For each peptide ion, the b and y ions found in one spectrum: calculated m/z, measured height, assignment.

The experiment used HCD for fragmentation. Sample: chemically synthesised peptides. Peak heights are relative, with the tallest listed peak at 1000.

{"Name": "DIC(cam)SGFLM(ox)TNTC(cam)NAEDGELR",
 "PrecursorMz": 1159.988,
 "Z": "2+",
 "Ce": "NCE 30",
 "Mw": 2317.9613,
 "data": [[1639.705,270,"y14"],[1526.621,390,"y13"],[1379.586,890,"y12"],[1278.538,530,"y11"],[1164.495,500,"y10"],[1063.447,580,"y9"],[903.417,370,"y8"],[793.355,200,"b7"],[789.374,450,"y7"],[718.337,380,"y6"],[680.271,360,"b6"],[589.294,450,"y5"],[533.202,160,"b5"],[474.267,1000,"y4"],[389.149,370,"b3"],[288.203,470,"y2"],[229.118,170,"b2"],[175.119,250,"y1"]]}

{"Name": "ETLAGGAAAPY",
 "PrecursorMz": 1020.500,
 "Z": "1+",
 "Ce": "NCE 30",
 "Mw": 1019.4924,
 "data": [[742.373,260,"b9"],[671.336,610,"b8"],[600.299,440,"b7"],[415.219,170,"b4"],[350.171,220,"y3"],[344.182,150,"b3"],[279.134,1000,"y2"],[231.098,110,"b2"]]}

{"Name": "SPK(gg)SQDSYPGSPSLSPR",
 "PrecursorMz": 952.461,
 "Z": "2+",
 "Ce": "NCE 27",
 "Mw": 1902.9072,
 "data": [[1719.830,20,"y15"],[1632.750,20,"b15"],[1545.718,30,"b14"],[1477.692,290,"y14"],[1432.634,10,"b13"],[1390.660,90,"y13"],[1262.601,160,"y12"],[1248.549,100,"b11"],[1161.517,20,"b10"],[1147.574,200,"y11"],[1104.496,20,"b9"],[1060.542,140,"y10"],[1007.443,410,"b8"],[908.945,140,"y16^2+"],[897.479,1000,"y9"],[860.418,130,"y15^2+"],[844.380,70,"b7"],[800.426,60,"y8"],[757.348,110,"b6"],[743.405,40,"y7"],[656.373,270,"y6"],[642.321,80,"b5"],[559.320,10,"y5"],[514.262,80,"b4"],[472.288,20,"y4"],[427.230,340,"b3"],[359.204,100,"y3"],[272.172,90,"y2"],[185.092,20,"b2"]]}

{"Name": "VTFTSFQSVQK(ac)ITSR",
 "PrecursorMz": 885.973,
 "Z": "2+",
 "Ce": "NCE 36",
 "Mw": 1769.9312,
 "data": [[1570.822,80,"y13"],[1423.754,230,"y12"],[1322.706,520,"y11"],[1235.674,490,"y10"],[1088.606,680,"y9"],[960.547,1000,"y8"],[873.515,330,"y7"],[774.447,440,"y6"],[646.388,250,"y5"],[476.283,260,"y4"],[363.199,450,"y3"],[262.151,180,"y2"],[201.123,260,"b2"],[175.119,270,"y1"]]}

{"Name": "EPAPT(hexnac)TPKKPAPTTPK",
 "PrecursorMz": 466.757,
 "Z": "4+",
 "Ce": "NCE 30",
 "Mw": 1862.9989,
 "data": [[1165.694,20,"y11"],[1064.646,150,"y10"],[839.499,120,"y8"],[711.404,1000,"y7"],[614.351,150,"y6"],[583.351,330,"y11^2+"],[543.314,850,"y5"],[532.827,500,"y10^2+"],[522.963,70,"y13^3+"],[446.261,60,"y4"],[420.253,130,"y8^2+"],[356.205,570,"y7^2+"],[345.213,90,"y3"],[272.160,250,"y5^2+"],[244.166,540,"y2"],[227.103,10,"b2"],[147.113,80,"y1"]]}

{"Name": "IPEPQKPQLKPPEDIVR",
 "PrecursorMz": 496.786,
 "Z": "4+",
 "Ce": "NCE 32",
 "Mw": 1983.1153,
 "data": [[1291.737,30,"y11"],[953.541,20,"y8"],[887.497,20,"y15^2+"],[825.446,380,"y7"],[822.975,280,"y14^2+"],[774.449,30,"y13^2+"],[728.394,110,"y6"],[710.420,90,"y12^2+"],[646.372,210,"y11^2+"],[631.341,20,"y5"],[624.351,130,"y16^3+"],[592.000,30,"y15^3+"],[548.986,1000,"y14^3+"],[502.298,60,"y4"],[477.274,20,"y8^2+"],[473.949,20,"y12^3+"],[431.250,60,"y11^3+"],[413.227,440,"y7^2+"],[387.271,60,"y3"],[364.701,20,"y6^2+"],[340.187,20,"b3"],[274.187,20,"y2"],[211.144,50,"b2"],[175.119,40,"y1"]]}

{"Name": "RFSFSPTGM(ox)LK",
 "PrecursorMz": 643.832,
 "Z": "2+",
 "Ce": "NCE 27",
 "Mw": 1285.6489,
 "data": [[1140.551,1000,"b10"],[1027.467,1000,"b9"],[880.431,500,"b8"],[625.309,1000,"b5"],[514.237,500,"b9^2+"],[260.197,1000,"y2"],[147.113,1000,"y1"]]}

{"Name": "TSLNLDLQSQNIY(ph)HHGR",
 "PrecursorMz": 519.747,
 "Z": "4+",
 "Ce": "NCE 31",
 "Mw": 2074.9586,
 "data": [[976.415,130,"y7"],[862.372,110,"y6"],[830.883,40,"y13^2+"],[774.341,50,"y12^2+"],[749.288,340,"y5"],[716.828,210,"y11^2+"],[660.286,50,"y10^2+"],[644.325,290,"b6"],[596.256,1000,"y9^2+"],[552.740,50,"y8^2+"],[529.298,160,"b5"],[506.258,160,"y4"],[488.711,280,"y7^2+"],[431.690,40,"y6^2+"],[416.214,190,"b4"],[375.148,90,"y5^2+"],[369.199,190,"y3"],[232.140,140,"y2"],[189.087,160,"b2"],[175.119,120,"y1"]]}